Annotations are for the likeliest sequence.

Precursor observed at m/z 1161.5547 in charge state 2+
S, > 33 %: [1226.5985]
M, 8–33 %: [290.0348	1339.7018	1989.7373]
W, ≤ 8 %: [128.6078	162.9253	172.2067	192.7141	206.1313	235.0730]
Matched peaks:
1226.5985: y11+
1339.7018: y12+
235.0730: b2+
Peptide: SM(+15.99)M(+15.99)PYLLDLPPLDNNDNTVK, probability 0.60; else none of these, probability 0.40
Neutral mass: 2321.095 Da

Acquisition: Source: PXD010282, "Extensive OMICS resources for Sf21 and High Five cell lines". The study covers Spodoptera frugiperda and Trichoplusia ni. The protein sample was treated with trypsin for digestion. Fragment m/z values are singly charged equivalents where a charge could be assigned, and as recorded otherwise.